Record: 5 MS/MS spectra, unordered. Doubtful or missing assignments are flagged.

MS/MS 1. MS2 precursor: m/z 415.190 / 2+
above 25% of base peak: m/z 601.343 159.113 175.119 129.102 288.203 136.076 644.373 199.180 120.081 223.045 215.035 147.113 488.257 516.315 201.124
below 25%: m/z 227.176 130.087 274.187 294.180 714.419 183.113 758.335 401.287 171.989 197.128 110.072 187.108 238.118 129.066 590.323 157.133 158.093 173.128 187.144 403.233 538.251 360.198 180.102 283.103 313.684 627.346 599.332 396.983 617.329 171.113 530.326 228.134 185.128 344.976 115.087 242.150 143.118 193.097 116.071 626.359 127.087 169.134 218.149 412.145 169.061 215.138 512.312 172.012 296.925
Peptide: AGYEDFK - 70% or something unlisted - 30%
Assigned peaks: imm F = 120.08; b(2)+ = 129.07; y(1)-H2O+ = 129.10; y(1)-NH3+ = 130.09; imm Y = 136.08; y(1)+ = 147.11; y(2)+ = 294.18; y(4)+ = 538.25; y(6)+ = 758.34

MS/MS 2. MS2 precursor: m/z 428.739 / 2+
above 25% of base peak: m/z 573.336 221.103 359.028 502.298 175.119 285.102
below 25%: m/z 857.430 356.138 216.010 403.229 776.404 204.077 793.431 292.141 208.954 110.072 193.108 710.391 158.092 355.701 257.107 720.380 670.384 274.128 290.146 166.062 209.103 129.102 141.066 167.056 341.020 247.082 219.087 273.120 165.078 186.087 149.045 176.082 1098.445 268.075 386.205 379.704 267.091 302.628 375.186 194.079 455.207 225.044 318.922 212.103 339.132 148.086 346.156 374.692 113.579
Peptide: not identified

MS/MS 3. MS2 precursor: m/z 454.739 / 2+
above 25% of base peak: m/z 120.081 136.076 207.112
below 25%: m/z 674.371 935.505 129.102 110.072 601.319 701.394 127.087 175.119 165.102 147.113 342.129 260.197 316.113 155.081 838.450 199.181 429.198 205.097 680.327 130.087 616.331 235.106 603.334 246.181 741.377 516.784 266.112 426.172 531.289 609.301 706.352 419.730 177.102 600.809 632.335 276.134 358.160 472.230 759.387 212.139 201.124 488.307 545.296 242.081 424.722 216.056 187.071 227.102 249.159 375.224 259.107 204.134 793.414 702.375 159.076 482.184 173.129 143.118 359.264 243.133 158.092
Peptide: AYADELVK - 95%
Assigned peaks: y(1)-H2O+ = 129.10; y(1)-NH3+ = 130.09; imm Y = 136.08; y(1)+ = 147.11; a(2)+ = 207.11; b(2)+ = 235.11; y(2)+ = 246.18; internal ADE = 316.11; internal DEL = 358.16; y(3)+ = 359.26; internal ADEL = 429.20; y(4)+ = 488.31; y(5)+ = 603.33; y(6)+ = 674.37

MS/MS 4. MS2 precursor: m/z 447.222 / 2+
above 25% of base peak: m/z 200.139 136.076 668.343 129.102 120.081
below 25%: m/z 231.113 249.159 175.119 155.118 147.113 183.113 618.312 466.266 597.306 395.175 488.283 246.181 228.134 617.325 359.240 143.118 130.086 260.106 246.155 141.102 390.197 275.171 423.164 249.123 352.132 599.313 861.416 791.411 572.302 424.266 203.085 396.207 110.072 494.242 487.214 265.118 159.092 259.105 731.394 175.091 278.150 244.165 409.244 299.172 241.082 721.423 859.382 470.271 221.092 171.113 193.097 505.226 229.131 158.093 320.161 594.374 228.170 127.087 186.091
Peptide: EFEELAR - 99%
Assigned peaks: imm F = 120.08; y(1)-NH3+ = 158.09; y(1)+ = 175.12; y(2)-NH3+ = 229.13; y(2)+ = 246.16; a(2)+ = 249.12; b(2)-H2O+ = 259.11; y(3)+ = 359.24; y(4)-H2O+ = 470.27; y(4)+ = 488.28; y(5)-H2O+ = 599.31; y(5)+ = 617.33

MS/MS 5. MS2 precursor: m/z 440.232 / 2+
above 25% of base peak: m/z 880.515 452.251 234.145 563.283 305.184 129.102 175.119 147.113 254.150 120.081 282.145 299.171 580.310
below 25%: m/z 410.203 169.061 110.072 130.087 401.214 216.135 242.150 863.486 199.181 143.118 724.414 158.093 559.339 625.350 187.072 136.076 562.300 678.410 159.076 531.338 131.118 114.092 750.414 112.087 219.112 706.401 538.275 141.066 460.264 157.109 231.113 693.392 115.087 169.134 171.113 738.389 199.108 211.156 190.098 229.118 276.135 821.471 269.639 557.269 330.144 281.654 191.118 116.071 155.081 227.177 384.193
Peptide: EGLQFASK - 99%
Assigned peaks: imm F = 120.08; y(1)-H2O+ = 129.10; y(1)-NH3+ = 130.09; internal GL-CO = 143.12; y(1)+ = 147.11; a(2)+ = 159.08; b(2)-H2O+ = 169.06; internal GL = 171.11; b(2)+ = 187.07; internal FA-CO = 191.12; y(2)-H2O+ = 216.14; internal FA = 219.11; y(2)+ = 234.15; internal LQ = 242.15; internal QF = 276.14; y(5)-H2O++ = 281.65; b(3)-H2O+ = 282.15; internal GLQ = 299.17; y(3)+ = 305.18; b(4)-H2O+ = 410.20; y(4)+ = 452.25; b(5)-H2O+ = 557.27; y(5)-H2O+ = 562.30; y(5)-NH3+ = 563.28; y(5)+ = 580.31; y(6)+ = 693.39; y(7)+ = 750.41

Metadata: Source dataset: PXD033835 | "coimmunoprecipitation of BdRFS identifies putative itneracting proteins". The sample derives from Brachypodium distachyon. The study looks for proteins that interact with the Brachypodium distachyon Regulator of Stress and Flowering protein (BdRFS) in healthy leaf tissue. An N-terminally His-SUMO-tagged BdRFS, truncated by its first 45 residues to make it soluble, was used as bait for co-immunoprecipitation, and the eluted proteins were identified by LC-MS/MS. Conditions of this sample: material: leaf; health: healthy; extract: co-immunoprecipitation eluate, in-gel trypsin digest. Digestion protease: trypsin. The peptides were measured on Q Exactive HF. Fragment m/z values are singly charged equivalents where a charge could be assigned, and as recorded otherwise.